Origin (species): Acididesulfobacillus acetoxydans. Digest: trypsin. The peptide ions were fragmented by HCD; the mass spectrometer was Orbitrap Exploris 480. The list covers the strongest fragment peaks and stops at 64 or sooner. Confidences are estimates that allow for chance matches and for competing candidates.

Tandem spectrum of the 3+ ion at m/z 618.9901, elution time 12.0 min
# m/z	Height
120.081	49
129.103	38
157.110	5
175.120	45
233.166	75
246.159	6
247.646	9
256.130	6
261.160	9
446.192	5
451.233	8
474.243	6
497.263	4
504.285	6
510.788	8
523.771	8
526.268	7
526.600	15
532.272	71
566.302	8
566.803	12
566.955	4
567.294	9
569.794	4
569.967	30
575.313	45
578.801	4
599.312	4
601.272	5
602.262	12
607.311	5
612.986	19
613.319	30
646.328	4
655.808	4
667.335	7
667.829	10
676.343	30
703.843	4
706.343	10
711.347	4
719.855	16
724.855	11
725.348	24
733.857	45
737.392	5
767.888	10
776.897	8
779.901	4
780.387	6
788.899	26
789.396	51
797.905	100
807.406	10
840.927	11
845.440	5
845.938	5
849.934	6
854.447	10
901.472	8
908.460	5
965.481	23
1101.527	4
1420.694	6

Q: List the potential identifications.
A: FIKDSDERQLEYRR
Probability: 99%

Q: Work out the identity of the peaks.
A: 120.081 = imm F; 157.110 = y1-H2O; 175.120 = y1; 233.166 = a2; 247.646 = y3²⁺; 261.160 = b2; 446.192 = int(KDSD); 504.285 = b4; 510.788 = y7²⁺; 532.272 = y12³⁺; 566.302 = y8-H2O²⁺; 566.803 = y8-NH3²⁺; 569.967 = y13³⁺; 575.313 = y8²⁺; 612.986 = p-H2O³⁺; 613.319 = p-NH3³⁺; 667.335 = y10-H2O²⁺; 667.829 = y10-NH3²⁺; 676.343 = y10²⁺; 706.343 = b6; 724.855 = y11-H2O²⁺; 725.348 = y11-NH3²⁺; 733.857 = y11²⁺; 788.899 = y12-H2O²⁺; 789.396 = y12-NH3²⁺; 797.905 = y12²⁺; 840.927 = b13²⁺; 845.440 = y13-H2O²⁺; 845.938 = y13-NH3²⁺; 854.447 = y13²⁺